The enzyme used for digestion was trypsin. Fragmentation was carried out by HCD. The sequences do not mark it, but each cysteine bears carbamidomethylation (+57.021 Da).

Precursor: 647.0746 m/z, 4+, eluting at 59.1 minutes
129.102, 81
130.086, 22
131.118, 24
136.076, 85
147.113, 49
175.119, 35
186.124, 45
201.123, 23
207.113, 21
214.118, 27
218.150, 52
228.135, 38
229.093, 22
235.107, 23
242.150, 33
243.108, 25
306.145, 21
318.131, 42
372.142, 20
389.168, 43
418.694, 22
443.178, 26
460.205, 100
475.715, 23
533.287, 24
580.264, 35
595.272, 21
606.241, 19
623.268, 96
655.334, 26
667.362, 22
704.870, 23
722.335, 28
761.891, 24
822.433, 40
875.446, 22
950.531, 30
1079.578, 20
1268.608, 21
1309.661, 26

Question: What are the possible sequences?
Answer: [Carbamyl]-HHAAYVNNLNVTEEKYQEALAK
Match confidence: confident

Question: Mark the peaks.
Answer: 147.113 [y1]; 218.150 [y2]; 822.433 [y7]; 950.531 [y8]; 1079.578 [y9]; 1309.661 [y11]; 655.334 [y11++]; 704.870 [y12++]; 761.891 [y13++]; 875.446 [y15++]; 318.131 [b2]; 389.168 [b3]; 460.205 [b4]; 623.268 [b5]; 722.335 [b6]; 418.694 [b7++]; 475.715 [b8++]; 129.102 [y1-H2O]; 130.086 [y1-NH3]; 201.123 [y2-NH3]; 595.272 [a5]; 186.124 [int VN-CO]; 207.113 [int AY-CO]; 214.118 [int VN]; 228.135 [int NL]; 229.093 [int NN]; 235.107 [int AY]; 306.145 [int AAY]; 136.076 [Imm-Y]

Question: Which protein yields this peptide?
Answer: Superoxide dismutase [Mn], mitochondrial (SOD2, P04179), residues 54 to 75.